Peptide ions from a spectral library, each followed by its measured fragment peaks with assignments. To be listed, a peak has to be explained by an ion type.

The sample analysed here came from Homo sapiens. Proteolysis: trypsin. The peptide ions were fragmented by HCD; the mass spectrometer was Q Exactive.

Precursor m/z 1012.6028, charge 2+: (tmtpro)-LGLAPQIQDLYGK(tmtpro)
- peak 101.071 / 0.06 [imm. Q]
- peak 136.076 / 0.05 [imm. Y]
- peak 198.123 / 0.04 [int. PQ-CO]
- peak 226.118 / 0.28 [int. PQ]
- peak 242.150 / 0.03 [int. QI]
- peak 244.093 / 0.03 [int. QD]
- peak 305.214 / 0.31 [cleaved tag]
- peak 339.202 / 0.12 [int. PQI]
- peak 357.176 / 0.08 [int. IQD]
- peak 390.303 / 0.25 [a1]
- peak 410.239 / 0.03 [int. LAPQ]
- peak 418.298 / 0.52 [b1]
- peak 451.319 / 0.24 [y1]
- peak 467.260 / 0.10 [int. PQIQ]
- peak 475.319 / 0.56 [b2]
- peak 508.341 / 0.49 [y2]
- peak 560.408 / 0.30 [a3]
- peak 582.287 / 0.19 [int. PQIQD]
- peak 588.403 / 0.86 [b3]
- peak 631.446 / 0.12 [a4]
- peak 659.440 / 1.00 [b4]
- peak 671.404 / 0.33 [y3]
- peak 695.370 / 0.05 [int. PQIQDL]
- peak 784.488 / 0.26 [y4]
- peak 856.555 / 0.05 [a6]
- peak 884.551 / 0.18 [b6]
- peak 899.514 / 0.17 [y5]
- peak 997.636 / 0.07 [b7]
- peak 1010.547 / 0.06 [y6-NH3]
- peak 1027.573 / 0.14 [y6]
- peak 1125.695 / 0.03 [b8]
- peak 1140.657 / 0.10 [y7]
- peak 1240.721 / 0.12 [b9]
- peak 1353.805 / 0.06 [b10]
- peak 1365.769 / 0.28 [y9]
- peak 1436.805 / 0.07 [y10]
- peak 1606.910 / 0.04 [y12]
Assignment confidence: near certain